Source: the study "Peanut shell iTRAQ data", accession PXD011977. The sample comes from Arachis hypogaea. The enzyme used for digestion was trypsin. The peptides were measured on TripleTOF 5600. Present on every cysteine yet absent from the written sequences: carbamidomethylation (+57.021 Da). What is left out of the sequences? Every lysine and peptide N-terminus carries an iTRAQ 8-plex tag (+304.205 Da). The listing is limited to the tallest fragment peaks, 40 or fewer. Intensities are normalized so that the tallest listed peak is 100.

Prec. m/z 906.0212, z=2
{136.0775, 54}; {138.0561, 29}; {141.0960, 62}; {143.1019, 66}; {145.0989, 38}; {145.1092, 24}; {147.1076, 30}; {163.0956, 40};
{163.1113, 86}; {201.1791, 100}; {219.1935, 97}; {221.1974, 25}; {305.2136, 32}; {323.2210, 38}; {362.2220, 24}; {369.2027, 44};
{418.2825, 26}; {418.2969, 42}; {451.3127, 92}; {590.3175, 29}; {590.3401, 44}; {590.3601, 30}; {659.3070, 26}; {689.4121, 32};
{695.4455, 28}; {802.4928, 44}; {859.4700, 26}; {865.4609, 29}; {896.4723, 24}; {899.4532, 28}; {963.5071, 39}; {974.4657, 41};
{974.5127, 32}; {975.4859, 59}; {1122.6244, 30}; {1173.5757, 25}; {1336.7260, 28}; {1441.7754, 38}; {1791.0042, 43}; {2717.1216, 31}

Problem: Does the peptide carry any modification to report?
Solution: No.

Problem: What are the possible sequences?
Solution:
1) GIDVLLNDESK | very strong, 98%

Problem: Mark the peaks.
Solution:
  305.2136 whole tag
  451.3127 y1
  590.3401 b3
  689.4121 b4
  802.4928 b5
  896.4723 y5
  1122.6244 y7
  1336.7260 y9

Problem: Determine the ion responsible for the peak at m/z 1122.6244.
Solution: m/z 1122.6244 corresponds to y7, i.e. the last 7 residues (LLNDESK), charge 1+.